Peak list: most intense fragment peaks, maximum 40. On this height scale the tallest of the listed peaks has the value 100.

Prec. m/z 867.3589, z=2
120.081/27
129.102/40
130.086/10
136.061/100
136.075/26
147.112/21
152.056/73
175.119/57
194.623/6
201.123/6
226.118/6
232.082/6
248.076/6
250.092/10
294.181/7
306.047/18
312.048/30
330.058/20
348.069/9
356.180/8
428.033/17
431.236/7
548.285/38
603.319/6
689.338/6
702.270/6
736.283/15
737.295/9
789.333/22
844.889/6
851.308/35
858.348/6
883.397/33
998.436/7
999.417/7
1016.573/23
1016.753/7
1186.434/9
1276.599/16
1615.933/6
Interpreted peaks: none
Assignment: not identified

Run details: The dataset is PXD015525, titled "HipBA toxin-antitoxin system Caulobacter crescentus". Source organism: Caulobacter vibrioides NA1000. Sample conditions: strain: NA1000; material: cells; genotype: wild type; time: exponential phase; medium: PYE; extract: SCX fraction, IMAC phosphopeptide enrichment. Digestion of the proteins employed trypsin. Spectra from Q Exactive, fragmentation method HCD.